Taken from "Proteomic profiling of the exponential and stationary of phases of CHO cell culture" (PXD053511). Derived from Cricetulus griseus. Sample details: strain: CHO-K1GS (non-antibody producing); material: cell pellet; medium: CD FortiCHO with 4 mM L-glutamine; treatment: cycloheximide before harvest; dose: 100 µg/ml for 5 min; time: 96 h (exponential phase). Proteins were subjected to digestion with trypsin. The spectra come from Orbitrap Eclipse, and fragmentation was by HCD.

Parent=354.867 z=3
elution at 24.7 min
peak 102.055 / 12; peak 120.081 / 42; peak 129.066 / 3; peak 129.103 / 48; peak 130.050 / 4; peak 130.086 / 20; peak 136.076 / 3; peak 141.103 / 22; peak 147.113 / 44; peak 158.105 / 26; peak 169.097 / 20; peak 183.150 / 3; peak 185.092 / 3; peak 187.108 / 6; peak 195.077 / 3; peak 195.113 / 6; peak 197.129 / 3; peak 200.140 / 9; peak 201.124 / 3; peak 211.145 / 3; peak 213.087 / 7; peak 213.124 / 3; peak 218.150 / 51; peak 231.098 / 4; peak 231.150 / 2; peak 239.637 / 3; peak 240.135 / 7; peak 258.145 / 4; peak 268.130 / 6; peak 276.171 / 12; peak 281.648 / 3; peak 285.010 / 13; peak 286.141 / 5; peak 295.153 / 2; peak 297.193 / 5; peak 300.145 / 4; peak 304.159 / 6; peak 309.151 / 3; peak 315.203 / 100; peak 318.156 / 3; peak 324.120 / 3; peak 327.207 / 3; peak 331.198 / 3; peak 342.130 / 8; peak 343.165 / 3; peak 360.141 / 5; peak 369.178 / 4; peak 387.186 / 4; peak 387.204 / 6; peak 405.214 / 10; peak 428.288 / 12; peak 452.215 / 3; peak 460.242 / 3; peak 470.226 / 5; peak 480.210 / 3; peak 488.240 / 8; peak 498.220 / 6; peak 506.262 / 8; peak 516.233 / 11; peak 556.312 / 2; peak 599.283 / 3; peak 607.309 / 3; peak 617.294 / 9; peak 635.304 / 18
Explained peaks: 147.113 (y(1)), 218.150 (y(2)), 315.203 (y(3)), 158.105 (y(3)++), 428.288 (y(4)), 276.171 (b(2)), 405.214 (b(3)), 506.262 (b(4)), 635.304 (b(5)), 318.156 (b(5)++), 129.103 (y(1)-H2O), 130.086 (y(1)-NH3), 200.140 (y(2)-H2O), 201.124 (y(2)-NH3), 297.193 (y(3)-H2O), 387.204 (b(3)-H2O), 617.294 (b(5)-H2O), 309.151 (b(5)-H2O++), 607.309 (a(5)), 141.103 (PA-CO internal), 169.097 (PA internal), 183.150 (LP-CO internal), 211.145 (LP internal), 213.087 (ET-H2O internal), 231.098 (ET internal), 240.135 (KE-H2O internal), 258.145 (KE internal), 342.130 (ETE-H2O internal), 360.141 (ETE internal), 488.240 (KETE internal), 102.055 (immonium E), 120.081 (immonium F)
Proposed peptide: FKETELPAK
How sure: likely, 65%
Next best: FKETEIPAK - unlikely, 30%
These differ only by I and L, which have the same mass.
Measured neutral mass: 1061.579 Da